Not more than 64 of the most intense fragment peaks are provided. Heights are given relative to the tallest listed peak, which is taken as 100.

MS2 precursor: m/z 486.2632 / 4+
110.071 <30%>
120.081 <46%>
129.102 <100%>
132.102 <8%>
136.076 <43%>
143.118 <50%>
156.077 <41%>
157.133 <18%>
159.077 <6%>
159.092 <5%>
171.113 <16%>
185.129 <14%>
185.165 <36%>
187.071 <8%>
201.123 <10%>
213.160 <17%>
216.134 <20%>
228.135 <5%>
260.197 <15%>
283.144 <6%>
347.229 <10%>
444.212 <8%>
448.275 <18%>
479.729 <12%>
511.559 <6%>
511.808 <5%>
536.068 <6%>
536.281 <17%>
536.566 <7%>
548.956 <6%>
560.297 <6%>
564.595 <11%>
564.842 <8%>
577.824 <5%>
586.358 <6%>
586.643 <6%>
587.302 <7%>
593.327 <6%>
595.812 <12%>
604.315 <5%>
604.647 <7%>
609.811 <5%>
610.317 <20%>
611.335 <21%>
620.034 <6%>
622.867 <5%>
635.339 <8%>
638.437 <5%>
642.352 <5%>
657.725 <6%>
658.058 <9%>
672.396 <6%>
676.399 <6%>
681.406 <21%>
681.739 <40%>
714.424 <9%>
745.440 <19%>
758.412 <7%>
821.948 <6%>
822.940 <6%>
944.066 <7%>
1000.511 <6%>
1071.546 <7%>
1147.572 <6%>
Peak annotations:
- 120.08: imm. F
- 132.10: y1
- 136.08: imm. Y
- 157.13: a2
- 185.13: b2
- 260.20: y2
- 347.23: y3
- 444.21: b5
- 448.28: y4
- 536.28: b10^2
- 586.64: y15^3
- 593.33: y5-H2O
- 604.32: b16^3
- 604.65: b16^3 isotope
- 610.32: y16^3
- 611.34: y5
- 758.41: y6
- 821.95: y14^2
- 1071.55: b10
First choice: IADGSVKREDIFYTSKL
Probability correct: 0.99
Runners-up: none close
Calculated mass: 1941.0207 Da; Precursor error: +1.5 ppm; Intensity explained: 31%; Bonds covered: 11 of 16; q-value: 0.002; Measured neutral mass: 1941.024 Da

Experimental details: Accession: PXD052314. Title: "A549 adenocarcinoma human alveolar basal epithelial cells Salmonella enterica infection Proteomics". Organisms in this study: Escherichia coli and Homo sapiens. Sample conditions: strain: A549; material: cells. No digest: the peptides were measured without adding a protease. The spectra come from Orbitrap Exploris 480, and fragmentation was by HCD.